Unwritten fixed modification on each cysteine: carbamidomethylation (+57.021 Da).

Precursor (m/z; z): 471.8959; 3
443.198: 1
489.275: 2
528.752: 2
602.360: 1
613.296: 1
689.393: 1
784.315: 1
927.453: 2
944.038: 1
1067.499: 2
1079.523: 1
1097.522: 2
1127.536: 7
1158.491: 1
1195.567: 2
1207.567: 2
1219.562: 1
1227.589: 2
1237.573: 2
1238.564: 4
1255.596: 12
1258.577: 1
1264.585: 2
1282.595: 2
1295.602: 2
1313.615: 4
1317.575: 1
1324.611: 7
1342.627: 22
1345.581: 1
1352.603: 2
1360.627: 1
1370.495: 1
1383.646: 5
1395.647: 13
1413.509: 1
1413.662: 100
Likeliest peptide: ASQAEISSLQSVR and a potassium ion in place of a proton (+37.956 Da), position not fixed by the fragments
Reliability: strong, 90%
Measured neutral mass: 1412.666 Da
Labelled peaks: y4+ (489.28), y5+ (602.36), y6+ (689.39), y9++ (528.75), y10+ (1127.54), y11+ (1255.60), y12+ (1342.63), y11-H2O+ (1237.57), y11-NH3+ (1238.56), y12-H2O+ (1324.61), precursor+ (1413.66)

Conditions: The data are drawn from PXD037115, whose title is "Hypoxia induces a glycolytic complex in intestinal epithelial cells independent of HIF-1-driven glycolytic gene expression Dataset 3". Sample from Homo sapiens. Sample conditions: strain: Caco-2; material: cells. Enzyme: trypsin. Instrument | Q Exactive. These are deconvoluted peaks, so an ion of higher charge, the precursor included, can appear at its 1+ m/z.